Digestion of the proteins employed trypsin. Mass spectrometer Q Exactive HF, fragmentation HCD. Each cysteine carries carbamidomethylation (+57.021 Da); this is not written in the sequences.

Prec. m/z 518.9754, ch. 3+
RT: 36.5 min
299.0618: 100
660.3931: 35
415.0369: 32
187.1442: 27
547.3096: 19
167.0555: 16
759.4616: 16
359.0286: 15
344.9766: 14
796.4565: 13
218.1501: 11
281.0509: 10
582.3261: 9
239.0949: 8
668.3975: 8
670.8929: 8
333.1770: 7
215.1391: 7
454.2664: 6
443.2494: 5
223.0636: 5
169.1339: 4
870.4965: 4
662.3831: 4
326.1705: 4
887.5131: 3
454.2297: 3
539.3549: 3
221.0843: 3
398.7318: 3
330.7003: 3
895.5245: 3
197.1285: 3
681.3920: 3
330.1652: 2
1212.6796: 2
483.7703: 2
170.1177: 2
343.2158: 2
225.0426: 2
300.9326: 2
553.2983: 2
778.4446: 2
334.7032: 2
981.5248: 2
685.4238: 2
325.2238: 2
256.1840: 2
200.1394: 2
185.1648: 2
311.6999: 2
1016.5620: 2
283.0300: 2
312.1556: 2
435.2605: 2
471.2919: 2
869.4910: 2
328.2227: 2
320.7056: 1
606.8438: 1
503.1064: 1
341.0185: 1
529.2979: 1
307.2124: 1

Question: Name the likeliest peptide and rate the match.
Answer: TLKPVEQVLK[hydroxyisobutyryl]DAK
Assignment confidence: very likely

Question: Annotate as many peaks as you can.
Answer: {"218.15": "y2", "333.18": "y3", "547.31": "y4", "660.39": "y5", "330.70": "y5++", "759.46": "y6", "887.51": "y7", "1016.56": "y8", "1212.68": "y10", "606.84": "y10++", "670.89": "y11++", "215.14": "b2", "539.35": "b5", "668.40": "b6", "334.70": "b6++", "796.46": "b7", "398.73": "b7++", "895.52": "b8", "200.14": "y2-H2O", "529.30": "y4-H2O", "870.50": "y7-NH3", "435.26": "y7-H2O++", "662.38": "y11-NH3++", "197.13": "b2-H2O", "325.22": "b3-H2O", "778.44": "b7-H2O", "187.14": "a2", "326.17": "int. PVE", "328.22": "int. LK[hydroxyisobutyryl]", "330.17": "int. K[hydroxyisobutyryl]D", "443.25": "int. LK[hydroxyisobutyryl]D", "454.23": "int. PVEQ", "454.27": "int. KPVE", "553.30": "int. PVEQV"}

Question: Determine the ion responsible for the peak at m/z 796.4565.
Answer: Identity of m/z 796.4565: b7 - the first 7 residues (TLKPVEQ), charge 1+.

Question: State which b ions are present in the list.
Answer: b2, b5, b6, b7 and b8.

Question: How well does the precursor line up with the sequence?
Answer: The expected m/z is 518.9749, making the error +1.0 ppm.